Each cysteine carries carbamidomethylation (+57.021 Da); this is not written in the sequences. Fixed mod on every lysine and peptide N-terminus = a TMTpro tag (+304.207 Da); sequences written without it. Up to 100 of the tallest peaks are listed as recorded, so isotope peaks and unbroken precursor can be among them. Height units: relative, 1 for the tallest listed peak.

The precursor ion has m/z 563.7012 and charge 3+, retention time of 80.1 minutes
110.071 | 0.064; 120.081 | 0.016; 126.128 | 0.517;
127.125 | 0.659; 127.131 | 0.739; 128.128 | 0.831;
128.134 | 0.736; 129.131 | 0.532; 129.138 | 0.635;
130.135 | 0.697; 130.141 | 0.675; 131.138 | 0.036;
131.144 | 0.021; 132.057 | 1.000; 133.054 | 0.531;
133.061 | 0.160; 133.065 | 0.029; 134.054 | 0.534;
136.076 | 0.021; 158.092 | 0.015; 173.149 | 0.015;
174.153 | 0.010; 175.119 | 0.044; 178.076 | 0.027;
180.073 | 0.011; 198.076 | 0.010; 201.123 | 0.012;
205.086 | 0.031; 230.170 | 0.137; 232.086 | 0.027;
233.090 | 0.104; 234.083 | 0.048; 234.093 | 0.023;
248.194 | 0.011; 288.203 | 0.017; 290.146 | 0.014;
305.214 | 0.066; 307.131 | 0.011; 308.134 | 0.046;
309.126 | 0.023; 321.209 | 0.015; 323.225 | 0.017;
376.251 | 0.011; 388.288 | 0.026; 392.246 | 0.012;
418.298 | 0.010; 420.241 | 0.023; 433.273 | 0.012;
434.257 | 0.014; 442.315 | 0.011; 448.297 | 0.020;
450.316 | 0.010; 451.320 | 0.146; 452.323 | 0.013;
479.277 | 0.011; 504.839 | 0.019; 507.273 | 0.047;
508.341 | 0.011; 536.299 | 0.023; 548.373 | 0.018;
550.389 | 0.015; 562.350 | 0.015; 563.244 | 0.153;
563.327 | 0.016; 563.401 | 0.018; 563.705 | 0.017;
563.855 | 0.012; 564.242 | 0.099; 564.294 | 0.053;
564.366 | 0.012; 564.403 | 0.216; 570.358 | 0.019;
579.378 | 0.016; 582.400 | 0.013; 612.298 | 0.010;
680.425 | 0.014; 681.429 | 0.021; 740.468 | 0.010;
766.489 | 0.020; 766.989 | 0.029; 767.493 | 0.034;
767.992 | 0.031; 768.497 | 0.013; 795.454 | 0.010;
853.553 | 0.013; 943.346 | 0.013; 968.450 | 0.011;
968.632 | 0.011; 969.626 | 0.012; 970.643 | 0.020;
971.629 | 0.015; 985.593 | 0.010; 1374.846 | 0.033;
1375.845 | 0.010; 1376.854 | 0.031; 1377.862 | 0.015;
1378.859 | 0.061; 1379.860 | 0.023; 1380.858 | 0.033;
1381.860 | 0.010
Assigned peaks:
reporter ion 126.128
reporter ion 127.125
reporter ion 127.131
reporter ion 128.128
reporter ion 128.134
reporter ion 129.131
reporter ion 129.138
reporter ion 130.135
reporter ion 130.141
reporter ion 131.138
reporter ion 131.144
cleaved tag 305.214
b(3)++ 448.297
y(1) 451.320
y(1) M+1 452.323
b(4)++ 504.839
y(2) 550.389
p+++ 563.705
b(5)++ 570.358
y(3) 681.429
Hits: {"KSAIMVK": "fairly confident"}
Modified residues: only the fixed ones; Molecular formula: C58[13C]21H140N12[15N]6O18S; Monoisotopic mass: 1688.0840 Da; Precursor error: -1.3 ppm; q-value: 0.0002; Protein match: Peroxisomal acyl-coenzyme A oxidase 1 (ACOX1, Q15067); Protein positions: 66-72; Organism: Homo sapiens; Neutral mass: 1688.082 Da

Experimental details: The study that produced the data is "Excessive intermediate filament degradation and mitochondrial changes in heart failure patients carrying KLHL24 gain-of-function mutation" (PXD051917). The biological source of the sample is Homo sapiens. The digesting enzyme was trypsin. Instrument and fragmentation method: Orbitrap Exploris 480, HCD.